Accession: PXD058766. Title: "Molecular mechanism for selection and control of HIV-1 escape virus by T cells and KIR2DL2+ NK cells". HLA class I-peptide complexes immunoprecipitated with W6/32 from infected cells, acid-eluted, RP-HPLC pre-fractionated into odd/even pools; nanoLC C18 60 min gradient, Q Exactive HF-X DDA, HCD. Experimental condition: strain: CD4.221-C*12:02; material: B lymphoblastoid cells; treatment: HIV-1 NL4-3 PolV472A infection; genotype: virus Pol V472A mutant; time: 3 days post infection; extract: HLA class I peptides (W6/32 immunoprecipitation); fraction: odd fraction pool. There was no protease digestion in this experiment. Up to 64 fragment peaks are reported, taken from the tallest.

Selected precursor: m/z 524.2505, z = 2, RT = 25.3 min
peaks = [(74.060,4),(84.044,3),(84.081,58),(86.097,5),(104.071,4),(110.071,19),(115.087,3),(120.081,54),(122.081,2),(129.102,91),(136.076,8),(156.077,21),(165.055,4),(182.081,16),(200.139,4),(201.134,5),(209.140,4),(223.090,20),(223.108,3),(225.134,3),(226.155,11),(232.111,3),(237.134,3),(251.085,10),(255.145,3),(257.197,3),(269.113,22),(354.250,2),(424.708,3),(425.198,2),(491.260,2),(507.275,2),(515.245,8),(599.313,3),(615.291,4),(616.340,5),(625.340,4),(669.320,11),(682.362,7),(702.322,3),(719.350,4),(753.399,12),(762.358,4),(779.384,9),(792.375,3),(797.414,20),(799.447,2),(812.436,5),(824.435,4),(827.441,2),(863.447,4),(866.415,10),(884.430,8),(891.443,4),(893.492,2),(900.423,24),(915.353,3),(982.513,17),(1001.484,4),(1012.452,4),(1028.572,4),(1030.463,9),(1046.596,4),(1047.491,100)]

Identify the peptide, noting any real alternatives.
FCKKSGQSY
Match probability: 99%

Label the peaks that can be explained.
y1 = 182.081, y2 = 269.113, y6 = 669.320, y7 = 797.414, y8 = 900.423, b2 = 251.085, b4 = 507.275, b7 = 779.384, b8 = 866.415, b7-NH3 = 762.358, b8-H2O++ = 424.708, b8-NH3++ = 425.198, a2 = 223.090, precursor-H2O++ = 515.245, precursor = 1047.491, immonium Q-NH3 = 84.044, immonium K-NH3 = 84.081, immonium F = 120.081, immonium Y = 136.076

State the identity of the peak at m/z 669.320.
You are looking at y6 at m/z 669.320, which corresponds to the last 6 residues (KSGQSY), charge 1+.